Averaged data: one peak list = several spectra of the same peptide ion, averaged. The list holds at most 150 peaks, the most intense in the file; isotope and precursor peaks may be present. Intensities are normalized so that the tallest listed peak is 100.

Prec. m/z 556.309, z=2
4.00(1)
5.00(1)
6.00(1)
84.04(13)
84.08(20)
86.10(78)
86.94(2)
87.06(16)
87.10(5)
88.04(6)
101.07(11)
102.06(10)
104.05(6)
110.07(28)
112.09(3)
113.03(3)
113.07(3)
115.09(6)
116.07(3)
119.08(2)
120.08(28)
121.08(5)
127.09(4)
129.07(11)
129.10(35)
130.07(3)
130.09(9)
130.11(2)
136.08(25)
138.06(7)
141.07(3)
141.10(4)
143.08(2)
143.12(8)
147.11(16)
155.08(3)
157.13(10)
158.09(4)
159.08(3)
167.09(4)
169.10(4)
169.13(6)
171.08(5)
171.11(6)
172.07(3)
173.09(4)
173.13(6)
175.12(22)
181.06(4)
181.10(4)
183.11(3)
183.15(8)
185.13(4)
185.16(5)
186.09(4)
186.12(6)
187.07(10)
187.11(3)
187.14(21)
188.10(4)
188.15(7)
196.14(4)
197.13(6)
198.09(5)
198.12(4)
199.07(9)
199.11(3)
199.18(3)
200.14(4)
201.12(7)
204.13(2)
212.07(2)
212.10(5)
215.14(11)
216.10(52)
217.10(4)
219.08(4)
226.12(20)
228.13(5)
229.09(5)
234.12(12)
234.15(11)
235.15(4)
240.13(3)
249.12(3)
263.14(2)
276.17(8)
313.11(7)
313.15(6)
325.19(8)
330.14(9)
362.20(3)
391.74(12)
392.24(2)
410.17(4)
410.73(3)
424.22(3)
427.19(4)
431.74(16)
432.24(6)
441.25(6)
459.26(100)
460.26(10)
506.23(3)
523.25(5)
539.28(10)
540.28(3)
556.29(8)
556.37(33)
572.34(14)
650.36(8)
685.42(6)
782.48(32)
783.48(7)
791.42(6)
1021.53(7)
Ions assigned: {"84.04": "imm(Q-NH3)", "84.08": "imm(K-NH3)", "86.10": "imm(L/I)", "87.06": "imm(N)", "87.10": "imm(L/I) M+1", "101.07": "imm(Q)", "129.10": "y(1)-H2O+", "130.09": "y(1)-NH3+", "130.11": "y(1)-H2O+ M+1", "147.11": "y(1)+", "188.10": "a(2)+", "198.09": "b(2)-H2O+", "199.07": "b(2)-NH3+", "216.10": "b(2)+", "217.10": "b(2)+ M+1", "234.15": "y(2)+", "235.15": "y(2)+ M+1", "313.11": "b(3)-NH3+", "313.15": "internal PQS", "325.19": "internal NPL", "330.14": "b(3)+", "362.20": "y(3)+", "391.74": "y(7)++", "392.24": "y(7)++ M+1", "410.17": "b(4)-NH3+", "427.19": "b(4)+", "441.25": "y(4)-H2O+", "459.26": "y(4)+", "460.26": "y(4)+ M+1", "523.25": "b(5)-NH3+", "540.28": "b(5)+", "572.34": "y(5)+", "685.42": "y(6)+", "782.48": "y(7)+", "783.48": "y(7)+ M+1"}
Proposed peptide: TNNPLIPQSK
Probability: 0.99
Elemental formula: C48H82N14O16
Monoisotopic mass: 1110.6033 Da
Matched intensity: 49%
From protein: Methionine aminotransferase (ybdL, P77806)
Protein positions: 2-11

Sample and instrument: Sample source (organism): Escherichia coli. The method of fragmentation was HCD.